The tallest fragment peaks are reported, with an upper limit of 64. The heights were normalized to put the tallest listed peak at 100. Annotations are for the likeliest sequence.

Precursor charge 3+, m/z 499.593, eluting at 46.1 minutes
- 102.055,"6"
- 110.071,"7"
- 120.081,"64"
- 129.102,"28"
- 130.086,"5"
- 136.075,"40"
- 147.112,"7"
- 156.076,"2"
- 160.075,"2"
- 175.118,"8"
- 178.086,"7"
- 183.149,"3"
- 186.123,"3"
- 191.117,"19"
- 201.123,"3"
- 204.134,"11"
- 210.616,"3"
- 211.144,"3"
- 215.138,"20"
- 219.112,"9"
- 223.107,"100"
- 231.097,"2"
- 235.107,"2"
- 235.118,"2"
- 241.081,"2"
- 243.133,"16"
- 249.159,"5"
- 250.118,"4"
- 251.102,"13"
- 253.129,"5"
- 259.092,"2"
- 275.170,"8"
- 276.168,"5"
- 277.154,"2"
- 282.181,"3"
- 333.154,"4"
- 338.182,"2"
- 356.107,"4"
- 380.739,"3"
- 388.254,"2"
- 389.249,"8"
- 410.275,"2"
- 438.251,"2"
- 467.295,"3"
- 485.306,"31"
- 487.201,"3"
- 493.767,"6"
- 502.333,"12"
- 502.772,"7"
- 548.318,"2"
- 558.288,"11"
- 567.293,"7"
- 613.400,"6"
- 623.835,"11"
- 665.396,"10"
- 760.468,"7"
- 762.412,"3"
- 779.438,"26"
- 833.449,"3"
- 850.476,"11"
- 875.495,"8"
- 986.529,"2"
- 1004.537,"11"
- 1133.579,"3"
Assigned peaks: 147.112 -> y1, 204.134 -> y2, 275.170 -> y3, 388.254 -> y4, 485.306 -> y5, 613.400 -> y6, 760.468 -> y7, 380.739 -> y7²⁺, 875.495 -> y8, 438.251 -> y8²⁺, 1004.537 -> y9, 502.772 -> y9²⁺, 1133.579 -> y10, 567.293 -> y10²⁺, 623.835 -> y11²⁺, 251.102 -> b2, 129.102 -> y1-H2O, 130.086 -> y1-NH3, 186.123 -> y2-H2O, 986.529 -> y9-H2O, 493.767 -> y9-H2O²⁺, 558.288 -> y10-H2O²⁺, 223.107 -> a2, 183.149 -> int(PL-CO), 211.144 -> int(PL), 215.138 -> int(LE-CO), 231.097 -> int(EE-CO), 241.081 -> int(EE-H2O), 243.133 -> int(LE), 249.159 -> int(YL-CO), 259.092 -> int(EE), 277.154 -> int(YL), 282.181 -> int(PLA), 410.275 -> int(KPLA), 487.201 -> int(LEED), 102.055 -> imm(E), 120.081 -> imm(F), 136.075 -> imm(Y)
Best hit: SYLEEDFKPLAGK - very strong, 99%
Mods: none
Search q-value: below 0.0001
Measured neutral mass: 1495.757 Da
Order not shown by the fragments: S1-Y2
Further peaks fit a co-eluting peptide: FANYLLTR (2+), giving 175.118 -> y1, 219.112 -> b2, 276.168 -> y2, 333.154 -> b3, 389.249 -> y3, 502.333 -> y4, 665.396 -> y5, 779.438 -> y6, 850.476 -> y7

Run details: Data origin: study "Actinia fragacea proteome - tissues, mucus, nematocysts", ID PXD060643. Organism(s): Actinia fragacea. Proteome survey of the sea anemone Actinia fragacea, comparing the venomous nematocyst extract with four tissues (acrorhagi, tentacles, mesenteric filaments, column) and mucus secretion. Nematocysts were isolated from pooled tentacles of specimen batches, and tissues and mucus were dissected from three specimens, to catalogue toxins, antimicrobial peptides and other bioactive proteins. SDT lysis with sonication (tissues homogenised), FASP with trypsin digestion, C18 desalting; nano-LC-MS/MS on PepMap C18 column, Q Exactive HF, positive mode, data-dependent top-15 acquisition. Sample conditions: material: nematocysts; extract: SDT buffer protein extract, trypsin digest. The protein sample was treated with trypsin for digestion. Mass spectrometer used: Q Exactive HF.